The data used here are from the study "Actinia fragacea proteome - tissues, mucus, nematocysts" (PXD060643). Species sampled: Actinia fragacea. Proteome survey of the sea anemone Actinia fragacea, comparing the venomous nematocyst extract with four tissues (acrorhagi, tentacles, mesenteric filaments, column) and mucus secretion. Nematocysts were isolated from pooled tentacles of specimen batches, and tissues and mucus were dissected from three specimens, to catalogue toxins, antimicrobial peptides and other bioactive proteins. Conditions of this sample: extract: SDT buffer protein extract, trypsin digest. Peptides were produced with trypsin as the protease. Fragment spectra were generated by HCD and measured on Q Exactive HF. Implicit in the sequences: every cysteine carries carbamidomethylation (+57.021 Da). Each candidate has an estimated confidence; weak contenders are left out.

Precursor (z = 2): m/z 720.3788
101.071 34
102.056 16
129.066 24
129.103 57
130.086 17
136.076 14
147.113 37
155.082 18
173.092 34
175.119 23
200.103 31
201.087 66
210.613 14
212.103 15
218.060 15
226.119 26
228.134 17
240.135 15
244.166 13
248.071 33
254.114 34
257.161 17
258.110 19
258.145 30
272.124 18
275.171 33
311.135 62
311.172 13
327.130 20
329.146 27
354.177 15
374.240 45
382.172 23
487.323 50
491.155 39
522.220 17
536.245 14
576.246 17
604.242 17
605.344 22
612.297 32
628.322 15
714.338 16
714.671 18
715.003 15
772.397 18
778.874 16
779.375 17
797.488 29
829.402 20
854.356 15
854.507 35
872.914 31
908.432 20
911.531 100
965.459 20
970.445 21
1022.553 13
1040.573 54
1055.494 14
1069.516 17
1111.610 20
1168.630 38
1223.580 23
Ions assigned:
147.11,y1 +K
275.17,y2 +Q
374.24,y3 +V
487.32,y4 +I
797.49,y7 +PNV
854.51,y8 +G
911.53,y9 +G
1040.57,y10 +E
1111.61,y11 +A
1168.63,y12 +G
201.09,b2 +EA
272.12,b3 +A
329.15,b4 +G
854.36,b10
129.10,y1-18
130.09,y1-17
257.16,y2-18
258.15,y2-17
1022.55,y10-18
254.11,b3-18
311.14,b4-18
382.17,b5-18
102.06,a1
173.09,a2
129.07,int AG
155.08,int GP
200.10,int AAG
212.10,int PN
228.13,int VQ
258.11,int GAE
311.17,int PNV
101.07,Q immonium
Top hit: EAAGAEGGPNVIVQK
Match confidence: near certain
PTMs: none; Chemical formula: C61H102N18O22; Calculated mass: 1438.7416 Da; Backbone bonds with an ion: 12 of 14; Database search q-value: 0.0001; From protein: Rho GDP-dissociation inhibitor 3 (LOC116295375, A0A6P8HUR1); Location: 56-70; Specificity: one end was not made by the enzyme; Order not shown by the fragments: E1-A2, P9-N10